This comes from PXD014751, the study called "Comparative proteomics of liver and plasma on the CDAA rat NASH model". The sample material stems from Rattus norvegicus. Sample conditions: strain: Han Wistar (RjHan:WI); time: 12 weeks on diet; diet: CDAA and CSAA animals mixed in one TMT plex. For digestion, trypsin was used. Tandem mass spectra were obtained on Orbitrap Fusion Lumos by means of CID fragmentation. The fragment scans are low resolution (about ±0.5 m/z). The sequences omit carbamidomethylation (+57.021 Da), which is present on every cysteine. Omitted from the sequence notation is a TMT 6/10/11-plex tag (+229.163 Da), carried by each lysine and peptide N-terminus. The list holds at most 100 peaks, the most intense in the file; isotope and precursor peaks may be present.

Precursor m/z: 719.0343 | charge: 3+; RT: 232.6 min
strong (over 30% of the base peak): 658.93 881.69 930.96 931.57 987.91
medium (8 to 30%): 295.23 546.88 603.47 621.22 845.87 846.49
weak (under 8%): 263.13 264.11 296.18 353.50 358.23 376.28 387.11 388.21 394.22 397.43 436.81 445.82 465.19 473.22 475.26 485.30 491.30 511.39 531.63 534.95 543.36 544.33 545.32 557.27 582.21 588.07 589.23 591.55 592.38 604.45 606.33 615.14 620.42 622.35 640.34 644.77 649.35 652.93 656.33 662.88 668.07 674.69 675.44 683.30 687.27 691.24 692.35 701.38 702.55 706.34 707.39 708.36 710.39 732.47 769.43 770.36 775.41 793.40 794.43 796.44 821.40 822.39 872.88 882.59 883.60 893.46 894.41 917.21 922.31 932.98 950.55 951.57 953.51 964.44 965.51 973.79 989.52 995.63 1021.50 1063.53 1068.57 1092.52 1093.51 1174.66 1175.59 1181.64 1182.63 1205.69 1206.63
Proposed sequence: QGQYSPMAIEEQVAVIY (very likely, 90%)
Modifications: only the fixed ones
Formula: C94[13C]4H152N21[15N]O30S
Calculated monoisotopic mass: 2154.0870 Da
Intensity explained: 57%
Cleavages seen: 8 of 16
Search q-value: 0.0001
Precursor neutral mass: 2154.081 Da
Specificity: one end was not made by the enzyme
Fragment ions: y2 (295.23) | b5 (793.40) | b8 (1092.52) | b8(2+) (546.88) | b9(2+) (603.47) | b10(2+) (668.07) | b13(2+) (845.87) | b14(2+) (881.69) | b15(2+) (930.96) | b16(2+) (987.91) | y3-H2O (376.28) | b10-H2O(2+) (658.93) | b5+i (794.43) | b8+i (1093.51)